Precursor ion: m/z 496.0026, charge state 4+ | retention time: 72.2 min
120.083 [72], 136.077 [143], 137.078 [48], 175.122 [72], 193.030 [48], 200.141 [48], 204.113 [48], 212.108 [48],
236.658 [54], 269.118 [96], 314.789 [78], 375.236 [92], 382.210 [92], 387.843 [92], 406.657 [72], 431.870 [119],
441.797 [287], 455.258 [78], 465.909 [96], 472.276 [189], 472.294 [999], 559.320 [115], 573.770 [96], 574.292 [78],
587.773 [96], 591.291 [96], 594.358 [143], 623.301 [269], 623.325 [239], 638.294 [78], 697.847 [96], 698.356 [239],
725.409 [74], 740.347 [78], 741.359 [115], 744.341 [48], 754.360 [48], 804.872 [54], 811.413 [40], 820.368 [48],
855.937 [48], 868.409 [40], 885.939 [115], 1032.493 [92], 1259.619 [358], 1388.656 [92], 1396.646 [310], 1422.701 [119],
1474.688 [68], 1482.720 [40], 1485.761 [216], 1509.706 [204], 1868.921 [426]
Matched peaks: 175.122 -> y1+ +R, 375.236 -> y3+ +IS, 472.294 -> y4+ +P, 559.320 -> y5+ +S, 885.939 -> y16++, 382.210 -> b4+, 594.358 -> b6+ +LV, 1259.619 -> b12+, 1422.701 -> b13+ +Y, 1509.706 -> b14+ +S, 455.258 -> y4-NH3+, 136.077 -> immonium Y
Assignment: LPNGLVIASLENYSPISR + a calcium ion in place of two protons (+37.947 Da) (site open)
Certainty: about even
Neutral mass: 1979.981 Da

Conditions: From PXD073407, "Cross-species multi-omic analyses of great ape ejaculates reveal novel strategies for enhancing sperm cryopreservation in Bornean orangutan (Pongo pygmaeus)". Species in the dataset: Pan troglodytes and Pongo pygmaeus. Conditions of this sample: material: sperm cells. The protease here was trypsin. Note that the instrument was Orbitrap Fusion.